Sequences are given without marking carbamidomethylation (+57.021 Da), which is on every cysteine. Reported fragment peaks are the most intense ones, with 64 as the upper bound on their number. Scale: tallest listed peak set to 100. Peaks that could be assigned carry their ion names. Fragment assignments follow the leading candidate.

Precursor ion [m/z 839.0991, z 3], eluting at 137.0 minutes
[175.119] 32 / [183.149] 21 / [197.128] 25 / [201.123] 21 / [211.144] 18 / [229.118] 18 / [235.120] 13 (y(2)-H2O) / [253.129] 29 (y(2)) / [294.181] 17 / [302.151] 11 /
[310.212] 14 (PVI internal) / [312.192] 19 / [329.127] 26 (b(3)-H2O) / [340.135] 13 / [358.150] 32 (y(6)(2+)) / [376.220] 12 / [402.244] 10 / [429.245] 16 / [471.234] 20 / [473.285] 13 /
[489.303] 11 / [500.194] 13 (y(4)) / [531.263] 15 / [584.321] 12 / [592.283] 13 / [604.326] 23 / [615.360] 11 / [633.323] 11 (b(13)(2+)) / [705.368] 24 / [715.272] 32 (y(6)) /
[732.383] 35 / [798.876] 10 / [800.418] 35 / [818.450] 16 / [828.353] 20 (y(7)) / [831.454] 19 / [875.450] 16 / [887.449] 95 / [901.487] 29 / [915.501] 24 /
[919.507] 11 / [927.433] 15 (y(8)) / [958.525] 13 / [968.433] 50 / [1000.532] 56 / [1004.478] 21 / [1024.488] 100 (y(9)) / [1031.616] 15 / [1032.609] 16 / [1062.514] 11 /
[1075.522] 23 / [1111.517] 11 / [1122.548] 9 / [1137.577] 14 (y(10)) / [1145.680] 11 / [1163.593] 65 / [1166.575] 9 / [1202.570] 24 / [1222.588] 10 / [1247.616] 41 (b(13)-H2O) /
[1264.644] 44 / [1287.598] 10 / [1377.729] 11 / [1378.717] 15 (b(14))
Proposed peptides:
- VSCPVIGGHSGITILPVISQCSPH, 0.90
Mods: only the fixed ones
Mass error: +1.3 ppm
Cleavages seen: 8 of 23
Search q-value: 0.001
Taxon: Schistosoma mansoni
Precursor neutral mass: 2514.275 Da
Peptide ends: one end was not made by the enzyme
Stretches of unproven order: V1-T13, S19-Q20, C21-S22, P23-H24

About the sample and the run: Taxon: Schistosoma mansoni. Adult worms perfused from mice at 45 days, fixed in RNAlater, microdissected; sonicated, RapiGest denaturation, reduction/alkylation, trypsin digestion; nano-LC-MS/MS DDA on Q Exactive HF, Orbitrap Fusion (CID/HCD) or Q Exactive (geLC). Experimental condition: material: male head; time: adult, 45 days after mouse infection; sex: male. Protease for the digest: trypsin.